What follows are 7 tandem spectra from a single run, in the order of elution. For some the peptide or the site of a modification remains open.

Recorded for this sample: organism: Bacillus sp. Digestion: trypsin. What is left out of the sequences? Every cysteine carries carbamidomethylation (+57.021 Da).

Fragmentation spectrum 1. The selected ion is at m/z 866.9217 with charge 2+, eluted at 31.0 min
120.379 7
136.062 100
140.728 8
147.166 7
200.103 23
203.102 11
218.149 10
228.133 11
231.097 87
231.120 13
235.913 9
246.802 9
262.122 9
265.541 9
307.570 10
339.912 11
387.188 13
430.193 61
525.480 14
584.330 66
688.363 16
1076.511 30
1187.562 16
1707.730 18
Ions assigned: y(2) 218.15, y(7) 688.36, b(2) 231.10, b(4) 430.19, y(12)-NH3 1187.56, a(2) 203.10, internal AQ 200.10, internal QV 228.13
Candidate: TEAQVQSTAEAGQDVAK
ID confidence: fairly high
Modified residues: none; Formula: C70H117N21O30; Precursor mass error: +0.8 ppm; Backbone bonds with an ion: 4 of 16

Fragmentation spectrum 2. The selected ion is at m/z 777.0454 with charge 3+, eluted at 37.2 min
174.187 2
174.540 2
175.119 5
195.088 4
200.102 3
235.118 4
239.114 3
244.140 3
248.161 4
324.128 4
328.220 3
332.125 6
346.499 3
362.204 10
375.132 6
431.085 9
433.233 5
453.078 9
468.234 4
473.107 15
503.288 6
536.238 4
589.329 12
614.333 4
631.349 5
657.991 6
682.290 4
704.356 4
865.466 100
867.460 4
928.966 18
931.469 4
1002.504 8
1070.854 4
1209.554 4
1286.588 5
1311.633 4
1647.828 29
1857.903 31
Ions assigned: y(1) 175.12, y(5) 503.29, y(6) 631.35, y(8) 865.47, y(8)++ 433.23, y(9) 1002.50, y(15) 1647.83, b(6) 682.29, y(6)-NH3 614.33, internal HG 195.09, internal HP 235.12, internal TH 239.11, internal HGE 324.13
Candidate: WATHGEPSYLNAHPHQSALGR
ID confidence: fairly high
Modified residues: none; Formula: C103H149N33O30; Precursor mass error: -0.2 ppm; Backbone bonds with an ion: 6 of 20

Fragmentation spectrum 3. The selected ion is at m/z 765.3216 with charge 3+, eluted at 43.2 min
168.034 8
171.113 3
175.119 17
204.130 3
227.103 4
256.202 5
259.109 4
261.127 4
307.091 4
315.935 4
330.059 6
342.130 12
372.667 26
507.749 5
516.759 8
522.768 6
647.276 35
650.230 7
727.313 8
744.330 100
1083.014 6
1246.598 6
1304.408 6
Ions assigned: y(1) 175.12, y(6) 647.28, y(7) 744.33, y(7)++ 372.67, y(7)-NH3 727.31, internal PE 227.10, internal DPE 342.13
Candidate: GEAYGNDPEDPELYPGGENDR
ID confidence: low

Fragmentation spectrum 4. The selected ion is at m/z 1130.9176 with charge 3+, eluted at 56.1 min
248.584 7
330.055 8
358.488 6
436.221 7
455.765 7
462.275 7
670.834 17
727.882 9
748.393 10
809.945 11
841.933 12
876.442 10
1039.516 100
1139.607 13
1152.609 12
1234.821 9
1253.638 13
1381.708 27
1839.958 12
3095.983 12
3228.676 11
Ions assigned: y(7) 748.39, y(8) 876.44, y(9) 1039.52, y(10) 1152.61, y(11) 1253.64, y(12) 1381.71, b(11)++ 670.83, b(10)-CH4SO 1139.61
Candidate: GVM(+15.99)IEHRQVHHLVESLQQTIYQSGSQTLR
ID confidence: fairly high
Modified residues: oxidation on M3; Formula: C145H236N46O46S; Precursor mass error: +1.4 ppm; Backbone bonds with an ion: 7 of 28

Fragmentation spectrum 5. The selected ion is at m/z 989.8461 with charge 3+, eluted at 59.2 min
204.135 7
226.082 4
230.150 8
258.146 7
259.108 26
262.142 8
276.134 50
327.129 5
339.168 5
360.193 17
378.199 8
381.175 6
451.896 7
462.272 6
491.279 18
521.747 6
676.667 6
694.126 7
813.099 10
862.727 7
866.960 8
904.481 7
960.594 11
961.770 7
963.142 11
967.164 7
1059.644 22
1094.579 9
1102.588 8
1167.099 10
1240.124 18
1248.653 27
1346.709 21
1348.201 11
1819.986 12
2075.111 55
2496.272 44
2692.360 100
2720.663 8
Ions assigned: y(2) 204.14, y(4) 378.20, y(5) 491.28, y(9) 960.59, y(10) 1059.64, y(20)++ 1102.59, y(21)++ 1167.10, y(22) 2496.27, y(22)++ 1248.65, y(24) 2692.36, y(24)++ 1346.71, b(2) 276.13, y(4)-H2O 360.19, y(22)-NH3++ 1240.12, b(2)-NH3 259.11, internal EK-CO 230.15, internal EK 258.15
Candidate: FQPVYEQSGLSHDYEKVTRLVLSSGK
ID confidence: fairly high
Modified residues: none; Formula: C133H207N35O42; Precursor mass error: +0.9 ppm; Backbone bonds with an ion: 9 of 25

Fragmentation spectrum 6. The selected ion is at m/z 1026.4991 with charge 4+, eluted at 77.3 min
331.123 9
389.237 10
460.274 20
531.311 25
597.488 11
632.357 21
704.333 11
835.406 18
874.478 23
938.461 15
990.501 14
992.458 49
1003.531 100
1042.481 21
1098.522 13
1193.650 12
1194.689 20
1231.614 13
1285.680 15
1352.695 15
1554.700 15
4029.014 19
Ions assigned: y(3) 389.24, y(4) 460.27, y(5) 531.31, y(6) 632.36, y(8) 874.48, y(9) 1003.53, b(16)++ 992.46, b(18)++ 1098.52, internal SEN 331.12
Candidate: SFSENVKQRFEAMNWEVLYVEDGNNIEELTAAIEK
ID confidence: low

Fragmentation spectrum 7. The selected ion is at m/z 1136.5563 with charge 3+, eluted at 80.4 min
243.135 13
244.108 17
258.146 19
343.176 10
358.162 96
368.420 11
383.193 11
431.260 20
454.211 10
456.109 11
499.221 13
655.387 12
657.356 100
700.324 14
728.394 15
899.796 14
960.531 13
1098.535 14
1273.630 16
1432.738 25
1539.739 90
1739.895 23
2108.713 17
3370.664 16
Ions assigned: y(4) 431.26, y(6) 657.36, y(7) 728.39, y(12) 1273.63, y(14) 1539.74, b(3) 358.16, b(6) 700.32, y(2)-NH3 258.15, internal IE 243.14, internal GW 244.11, internal VGW 343.18, internal PEGV 383.19
Candidate: DIEVGWIVDEANDVITVHESEIESAPEGVQK
ID confidence: low